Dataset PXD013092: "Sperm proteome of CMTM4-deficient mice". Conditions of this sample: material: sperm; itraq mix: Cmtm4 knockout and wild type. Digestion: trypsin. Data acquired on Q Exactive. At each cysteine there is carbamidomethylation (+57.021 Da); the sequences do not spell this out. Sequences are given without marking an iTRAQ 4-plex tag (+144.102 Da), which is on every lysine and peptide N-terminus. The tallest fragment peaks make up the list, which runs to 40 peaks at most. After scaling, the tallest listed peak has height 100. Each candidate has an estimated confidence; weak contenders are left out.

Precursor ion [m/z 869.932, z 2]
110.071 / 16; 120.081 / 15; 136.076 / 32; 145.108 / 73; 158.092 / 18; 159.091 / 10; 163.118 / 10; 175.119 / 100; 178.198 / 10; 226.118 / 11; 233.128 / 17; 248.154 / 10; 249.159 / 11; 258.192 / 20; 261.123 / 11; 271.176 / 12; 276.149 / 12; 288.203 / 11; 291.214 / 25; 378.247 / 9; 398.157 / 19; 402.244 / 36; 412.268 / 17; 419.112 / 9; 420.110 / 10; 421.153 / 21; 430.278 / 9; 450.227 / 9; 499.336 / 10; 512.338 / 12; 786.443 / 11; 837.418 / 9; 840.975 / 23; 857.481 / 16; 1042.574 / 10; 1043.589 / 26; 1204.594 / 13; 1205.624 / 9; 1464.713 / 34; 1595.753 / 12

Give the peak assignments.
175.119 -> y1 | 145.108 -> cleaved tag | 402.244 -> y3 | 136.076 -> imm(Y) | 421.153 -> internal PYC | 158.092 -> y1-NH3 | 857.481 -> y8 | 276.149 -> b1 | 271.176 -> y2-NH3 | 288.203 -> y2 | 786.443 -> y7 | 159.091 -> imm(W) | 248.154 -> a1

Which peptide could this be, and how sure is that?
MPYCWAVAVDNLR
Estimated confidence: very high

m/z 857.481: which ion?
The ion y8 accounts for m/z 857.481: the last 8 residues (AVAVDNLR), charge 1+.

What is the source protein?
NAD kinase 2, mitochondrial (Nadk2, Q8C5H8), residues 276 to 288.

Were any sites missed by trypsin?
It has none.

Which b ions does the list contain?
b1.